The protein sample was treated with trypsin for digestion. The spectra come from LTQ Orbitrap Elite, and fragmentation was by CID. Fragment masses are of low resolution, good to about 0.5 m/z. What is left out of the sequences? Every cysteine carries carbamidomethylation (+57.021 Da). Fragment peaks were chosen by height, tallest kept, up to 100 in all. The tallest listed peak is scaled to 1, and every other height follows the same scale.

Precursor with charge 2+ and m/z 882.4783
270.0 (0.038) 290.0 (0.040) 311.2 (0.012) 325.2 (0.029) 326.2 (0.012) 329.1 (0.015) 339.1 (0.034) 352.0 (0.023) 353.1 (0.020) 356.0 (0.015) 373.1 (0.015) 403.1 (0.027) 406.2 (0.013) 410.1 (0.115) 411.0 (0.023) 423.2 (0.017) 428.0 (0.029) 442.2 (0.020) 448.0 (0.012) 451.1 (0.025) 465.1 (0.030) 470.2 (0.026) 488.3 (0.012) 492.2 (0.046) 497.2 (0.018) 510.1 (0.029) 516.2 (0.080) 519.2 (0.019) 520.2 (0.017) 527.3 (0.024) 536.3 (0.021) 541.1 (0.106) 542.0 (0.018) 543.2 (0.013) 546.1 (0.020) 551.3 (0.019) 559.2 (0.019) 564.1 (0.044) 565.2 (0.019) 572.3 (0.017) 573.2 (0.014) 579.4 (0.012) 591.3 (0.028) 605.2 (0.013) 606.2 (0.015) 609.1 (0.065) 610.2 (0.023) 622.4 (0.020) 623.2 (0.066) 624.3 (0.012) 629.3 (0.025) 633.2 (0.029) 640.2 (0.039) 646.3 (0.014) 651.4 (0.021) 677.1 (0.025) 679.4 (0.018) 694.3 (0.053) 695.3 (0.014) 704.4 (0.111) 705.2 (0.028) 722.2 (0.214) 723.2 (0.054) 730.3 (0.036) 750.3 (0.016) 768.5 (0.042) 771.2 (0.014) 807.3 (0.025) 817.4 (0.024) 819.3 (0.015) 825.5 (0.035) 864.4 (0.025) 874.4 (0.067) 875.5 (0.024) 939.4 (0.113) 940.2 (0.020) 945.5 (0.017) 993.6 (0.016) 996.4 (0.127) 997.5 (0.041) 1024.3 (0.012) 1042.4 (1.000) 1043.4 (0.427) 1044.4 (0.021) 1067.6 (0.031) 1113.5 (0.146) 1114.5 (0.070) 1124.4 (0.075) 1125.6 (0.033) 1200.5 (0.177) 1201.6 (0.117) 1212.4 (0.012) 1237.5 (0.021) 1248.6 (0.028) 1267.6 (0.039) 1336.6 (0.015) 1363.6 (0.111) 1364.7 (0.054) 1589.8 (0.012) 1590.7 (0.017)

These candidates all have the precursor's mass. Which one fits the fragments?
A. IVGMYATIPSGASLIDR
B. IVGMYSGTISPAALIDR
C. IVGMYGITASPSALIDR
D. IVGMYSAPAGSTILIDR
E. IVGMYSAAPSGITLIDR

D (IVGMYSAPAGSTILIDR). Compare the matched b and y ions: 12 for A, 12 for B, 14 for C, 20 for D and 16 for E.

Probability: 99%
Peak labels:
270.0: b3
290.0: y2
403.1: y3
516.2: y4
536.3: a5
546.1: b5-H2O
564.1: b5
565.2: b5+i
623.2: a6
629.3: y5
633.2: b6-H2O
694.3: a7
704.4: b7-H2O
722.2: b7
723.2: b7+i
730.3: y6
817.4: y7
819.3: b8
874.4: y8
875.5: y8+i
1042.4: y10
1043.4: y10+i
1113.5: y11
1114.5: y11+i
1200.5: y12
1201.6: y12+i
1248.6: b13
1363.6: y13
1364.7: y13+i